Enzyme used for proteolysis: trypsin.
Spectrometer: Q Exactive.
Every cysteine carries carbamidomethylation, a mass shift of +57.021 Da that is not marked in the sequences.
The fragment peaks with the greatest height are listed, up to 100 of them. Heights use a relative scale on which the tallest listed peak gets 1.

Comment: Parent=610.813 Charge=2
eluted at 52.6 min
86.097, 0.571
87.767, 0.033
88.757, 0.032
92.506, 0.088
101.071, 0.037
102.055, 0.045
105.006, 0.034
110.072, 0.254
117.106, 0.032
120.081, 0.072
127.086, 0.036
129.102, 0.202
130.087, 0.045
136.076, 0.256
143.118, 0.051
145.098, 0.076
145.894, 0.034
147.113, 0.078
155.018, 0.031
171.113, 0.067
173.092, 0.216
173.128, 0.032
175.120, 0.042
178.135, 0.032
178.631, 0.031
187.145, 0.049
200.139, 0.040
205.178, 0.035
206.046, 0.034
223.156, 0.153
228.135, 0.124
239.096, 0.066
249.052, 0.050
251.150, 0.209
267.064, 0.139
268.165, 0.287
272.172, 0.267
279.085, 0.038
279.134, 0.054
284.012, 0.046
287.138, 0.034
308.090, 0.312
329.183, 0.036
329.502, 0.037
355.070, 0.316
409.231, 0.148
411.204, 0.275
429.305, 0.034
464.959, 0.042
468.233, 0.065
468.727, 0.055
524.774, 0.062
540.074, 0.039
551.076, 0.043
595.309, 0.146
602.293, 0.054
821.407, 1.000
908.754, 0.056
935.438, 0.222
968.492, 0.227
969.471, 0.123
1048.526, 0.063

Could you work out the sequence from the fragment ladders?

The 2+ precursor ion, m/z 610.813, has neutral mass 1219.611 Da.

y series (read from the C-terminus; start 19.018, water plus a proton):
y1 175.120: +156.102 = R
y2 272.172: +97.052 = P
y3 409.231: +137.059 = H
y4 595.309: +186.078 = W
y6 821.407: +226.098 = tentatively E + P, order unknown
y7 935.438: +114.031 = N
y8 1048.526: +113.088 = L/I
Between the last y ion and the whole peptide (MH+): 172.09 = tentatively A + T, order unknown

So far the sequence reads {172.09}LN{226.098}WHPR, with masses in place of the unread parts. L is written for L/I.

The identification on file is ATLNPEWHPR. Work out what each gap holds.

Gap 172.09 -> AT (172.085)
Gap 226.098 -> PE (226.095)
Total: 1219.610 Da calculated, 1219.611 Da from the precursor.

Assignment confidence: secure, 99%
Annotation: 175.12 y(1) | 272.17 y(2) | 409.23 y(3) | 595.31 y(4) | 821.41 y(6) | 411.20 y(6)(2+) | 935.44 y(7) | 468.23 y(7)(2+) | 1048.53 y(8) | 524.77 y(8)(2+) | 173.09 b(2) | 268.17 b(3)-H2O | 145.10 a(2) | 602.29 precursor-NH3(2+) | 200.14 int(LN-CO) | 228.14 int(LN) | 329.18 int(TLN) | 86.10 Imm-L/I | 102.06 Imm-E | 110.07 Imm-H